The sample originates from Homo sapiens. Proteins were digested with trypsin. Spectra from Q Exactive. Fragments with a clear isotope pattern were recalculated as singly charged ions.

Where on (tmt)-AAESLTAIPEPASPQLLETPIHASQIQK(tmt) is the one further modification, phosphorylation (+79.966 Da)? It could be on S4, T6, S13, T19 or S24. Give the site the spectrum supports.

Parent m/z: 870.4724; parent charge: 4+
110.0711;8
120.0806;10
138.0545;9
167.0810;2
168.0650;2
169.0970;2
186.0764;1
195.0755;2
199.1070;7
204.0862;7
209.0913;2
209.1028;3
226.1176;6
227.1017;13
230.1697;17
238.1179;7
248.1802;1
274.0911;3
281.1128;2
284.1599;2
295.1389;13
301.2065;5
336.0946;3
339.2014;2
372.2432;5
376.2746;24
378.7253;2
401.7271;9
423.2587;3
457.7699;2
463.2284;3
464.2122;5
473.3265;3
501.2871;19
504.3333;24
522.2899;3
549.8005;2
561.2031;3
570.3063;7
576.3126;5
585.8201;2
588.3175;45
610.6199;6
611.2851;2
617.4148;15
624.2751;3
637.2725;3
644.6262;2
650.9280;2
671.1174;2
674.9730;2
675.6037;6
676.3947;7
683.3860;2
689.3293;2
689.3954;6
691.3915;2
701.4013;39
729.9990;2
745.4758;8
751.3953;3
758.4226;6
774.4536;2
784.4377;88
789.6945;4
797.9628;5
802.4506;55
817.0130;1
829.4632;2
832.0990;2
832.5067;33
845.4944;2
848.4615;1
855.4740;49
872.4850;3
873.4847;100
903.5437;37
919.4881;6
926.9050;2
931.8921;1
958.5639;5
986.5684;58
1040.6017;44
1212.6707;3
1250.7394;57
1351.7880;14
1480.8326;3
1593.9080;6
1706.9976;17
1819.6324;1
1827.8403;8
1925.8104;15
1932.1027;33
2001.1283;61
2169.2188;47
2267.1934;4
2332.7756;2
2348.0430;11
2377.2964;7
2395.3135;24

Take y10 at 1351.7880, y13 at 1706.9976 and y15 at 1932.1027: this evidence fits S13 and not T19. Supporting ion data: b6 at 802.4506, b7 at 873.4847 and b8 at 986.5684. Fit: S13, not T6. The ion evidence from b6 at 802.4506, b7 at 873.4847 and b8 at 986.5684 matches a modified S13 and not a modification on S4. Localized to S13: (tmt)-AAESLTAIPEPAS(ph)PQLLETPIHASQIQK(tmt).

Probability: 0.99
Peak labels:
110.0711  immonium H
169.0970  internal PA
199.1070  internal TP
209.0913  internal PE-H2O
209.1028  internal HA
226.1176  internal PQ
227.1017  internal PE
230.1697  intact tag
301.2065  b1
336.0946  internal PAS(ph)
339.2014  internal PQL
372.2432  b2
376.2746  y1
501.2871  b3
504.3333  y2
561.2031  internal PAS(ph)PQ
570.3063  b4-H2O
588.3175  b4
617.4148  y3
676.3947  y10 2+
683.3860  b5-H2O
701.4013  b5
745.4758  y4
774.4536  a6
784.4377  b6-H2O
802.4506  b6
832.5067  y5
845.4944  y13-NH3 2+
855.4740  b7-H2O
873.4847  b7
903.5437  y6
986.5684  b8
1040.6017  y7
1212.6707  b10
1250.7394  y9
1351.7880  y10
1480.8326  y11
1593.9080  y12
1706.9976  y13
1932.1027  y15
2001.1283  y16-H3PO4
2169.2188  y18-H3PO4
2267.1934  y18
2395.3135  y20-H3PO4